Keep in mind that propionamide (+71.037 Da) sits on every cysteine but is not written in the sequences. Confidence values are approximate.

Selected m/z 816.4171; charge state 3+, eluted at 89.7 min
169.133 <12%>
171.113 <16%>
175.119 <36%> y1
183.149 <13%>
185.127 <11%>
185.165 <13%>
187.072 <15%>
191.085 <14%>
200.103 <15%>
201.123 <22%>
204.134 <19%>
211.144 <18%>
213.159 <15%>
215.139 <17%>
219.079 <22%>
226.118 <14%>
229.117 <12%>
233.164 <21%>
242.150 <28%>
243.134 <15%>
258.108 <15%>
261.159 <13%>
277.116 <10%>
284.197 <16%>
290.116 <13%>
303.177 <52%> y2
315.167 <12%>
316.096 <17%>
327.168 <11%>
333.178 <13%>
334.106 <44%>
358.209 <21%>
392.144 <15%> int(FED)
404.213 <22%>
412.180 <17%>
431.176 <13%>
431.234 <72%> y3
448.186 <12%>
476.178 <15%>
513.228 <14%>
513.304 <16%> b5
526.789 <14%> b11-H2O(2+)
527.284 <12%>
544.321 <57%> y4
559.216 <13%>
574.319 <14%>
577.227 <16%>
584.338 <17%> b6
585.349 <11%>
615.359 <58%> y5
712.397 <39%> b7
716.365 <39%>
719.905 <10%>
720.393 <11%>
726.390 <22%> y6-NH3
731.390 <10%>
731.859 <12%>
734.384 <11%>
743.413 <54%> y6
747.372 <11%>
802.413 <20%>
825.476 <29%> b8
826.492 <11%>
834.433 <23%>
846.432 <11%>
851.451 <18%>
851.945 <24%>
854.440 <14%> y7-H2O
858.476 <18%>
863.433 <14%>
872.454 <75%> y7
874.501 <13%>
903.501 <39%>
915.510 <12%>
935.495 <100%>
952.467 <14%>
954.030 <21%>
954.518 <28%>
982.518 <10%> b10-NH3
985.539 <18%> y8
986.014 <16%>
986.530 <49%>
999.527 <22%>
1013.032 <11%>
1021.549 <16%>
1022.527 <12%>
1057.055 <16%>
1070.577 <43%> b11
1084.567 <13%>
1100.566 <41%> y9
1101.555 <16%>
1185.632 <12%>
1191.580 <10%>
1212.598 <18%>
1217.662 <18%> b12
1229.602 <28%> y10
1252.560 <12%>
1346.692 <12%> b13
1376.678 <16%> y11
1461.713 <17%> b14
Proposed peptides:
1. KAEALAQISSAFEDLEQALQQR isolated at M+1, probability 90%
Calculated monoisotopic mass: 2445.2500 Da
Intensity explained: 36%
Species: Bos taurus
Observed mass: 2446.229 Da (M+1 peak)
Order not fixed by the main ion series: K1-L5, S9-A11

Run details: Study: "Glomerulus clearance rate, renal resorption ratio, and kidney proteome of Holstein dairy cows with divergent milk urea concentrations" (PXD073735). Sample origin: Bos taurus. The sample: strain: German Holstein; material: kidney cortex and medulla; medium: total mixed ration, 15% crude protein. The digest was prepared with trypsin. Acquired on Q Exactive HF.